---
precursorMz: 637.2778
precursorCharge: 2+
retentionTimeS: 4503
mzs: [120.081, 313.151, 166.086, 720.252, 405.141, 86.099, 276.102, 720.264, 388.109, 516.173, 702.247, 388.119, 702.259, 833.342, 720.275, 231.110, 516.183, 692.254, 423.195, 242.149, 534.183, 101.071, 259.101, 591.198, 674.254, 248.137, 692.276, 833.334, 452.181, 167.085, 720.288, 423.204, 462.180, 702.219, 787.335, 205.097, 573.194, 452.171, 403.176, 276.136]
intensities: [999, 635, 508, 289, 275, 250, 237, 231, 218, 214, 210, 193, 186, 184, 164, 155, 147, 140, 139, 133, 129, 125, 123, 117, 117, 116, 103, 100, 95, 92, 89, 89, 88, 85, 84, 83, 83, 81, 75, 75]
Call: EEM[+15.9949]QWIQFF [99%]
Mods: oxidation on M3
Calculated mass: 1272.5485 Da
Explained intensity: 64%
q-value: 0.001
Species: Homo sapiens
Observed mass: 1272.541 Da
Peak labels: 166.086 (y1); 313.151 (y2); 534.183 (b4); 720.264 (b5); 833.342 (b6); 423.204 (y3-H2O); 388.119 (b3-H2O); 516.173 (b4-H2O); 702.259 (b5-H2O); 692.276 (a5); 242.149 (internal IQ); 248.137 (internal QF-CO); 276.102 (internal M[+15.9949]Q); 276.136 (internal QF); 405.141 (internal EM[+15.9949]Q); 462.180 (internal M[+15.9949]QW); 86.099 (immonium L/I); 101.071 (immonium Q); 120.081 (immonium F)

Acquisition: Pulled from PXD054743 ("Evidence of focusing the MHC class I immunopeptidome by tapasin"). Sample: Homo sapiens. The experiment did not involve protease digestion of the sample. Acquired on TripleTOF 5600.